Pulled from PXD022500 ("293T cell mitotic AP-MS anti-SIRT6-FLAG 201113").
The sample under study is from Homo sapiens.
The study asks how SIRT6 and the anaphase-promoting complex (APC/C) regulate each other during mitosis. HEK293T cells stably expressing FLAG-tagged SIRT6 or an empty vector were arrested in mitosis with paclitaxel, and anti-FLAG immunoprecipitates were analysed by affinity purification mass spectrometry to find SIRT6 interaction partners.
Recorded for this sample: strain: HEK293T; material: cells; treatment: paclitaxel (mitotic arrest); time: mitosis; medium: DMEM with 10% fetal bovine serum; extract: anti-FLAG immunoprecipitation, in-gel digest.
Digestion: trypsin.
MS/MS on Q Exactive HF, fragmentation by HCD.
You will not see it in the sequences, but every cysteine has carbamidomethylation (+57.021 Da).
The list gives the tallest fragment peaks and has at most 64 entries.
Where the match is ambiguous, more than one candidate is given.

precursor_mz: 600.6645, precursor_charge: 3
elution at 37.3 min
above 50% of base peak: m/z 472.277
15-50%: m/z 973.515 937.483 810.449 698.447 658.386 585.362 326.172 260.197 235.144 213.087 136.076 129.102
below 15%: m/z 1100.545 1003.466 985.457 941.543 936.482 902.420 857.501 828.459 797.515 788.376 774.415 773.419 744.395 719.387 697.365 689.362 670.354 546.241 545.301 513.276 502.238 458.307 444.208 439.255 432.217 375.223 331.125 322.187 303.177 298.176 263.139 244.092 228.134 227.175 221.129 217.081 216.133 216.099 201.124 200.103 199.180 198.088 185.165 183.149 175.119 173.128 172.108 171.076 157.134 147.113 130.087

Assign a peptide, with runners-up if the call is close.
SKSENLENTVIIPDIK
Probability: 99%

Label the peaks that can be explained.
y4	472.28
y2	260.20
y6	698.45
y1-H2O	129.10
IPD internal	326.17
y5	585.36
y1	147.11
b7	788.38
b9-H2O	985.46
b2	216.13
b9	1003.47
y7	797.52
b8	902.42
SEN internal	331.13
y3	375.22
b9(2+)	502.24
SENL internal	444.21
IIPD internal	439.26
y1-NH3	130.09

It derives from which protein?
E3 ubiquitin-protein ligase MYCBP2 (MYCBP2, O75592), residues 125 to 140.

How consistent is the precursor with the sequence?
Taking 600.6632 as the calculated m/z, the error equals +2.2 ppm.

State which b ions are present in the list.
b2, b7, b8 and b9.